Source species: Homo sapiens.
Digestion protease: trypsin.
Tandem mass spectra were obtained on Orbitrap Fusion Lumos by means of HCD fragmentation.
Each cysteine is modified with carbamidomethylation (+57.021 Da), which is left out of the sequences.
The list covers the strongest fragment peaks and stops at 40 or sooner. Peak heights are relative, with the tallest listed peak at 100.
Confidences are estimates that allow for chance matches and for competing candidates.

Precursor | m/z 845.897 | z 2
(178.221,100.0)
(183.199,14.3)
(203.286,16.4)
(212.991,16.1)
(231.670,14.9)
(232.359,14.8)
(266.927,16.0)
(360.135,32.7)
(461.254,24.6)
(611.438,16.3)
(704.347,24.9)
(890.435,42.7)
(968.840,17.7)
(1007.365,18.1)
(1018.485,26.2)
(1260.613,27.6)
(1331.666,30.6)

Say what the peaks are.
461.254 y4; 704.347 y6; 890.435 y7; 1018.485 y8; 1260.613 y9; 1331.666 y10; 360.135 b3

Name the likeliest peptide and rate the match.
CAQAK(+114.04)QWGWTQGR
Probability correct: 0.99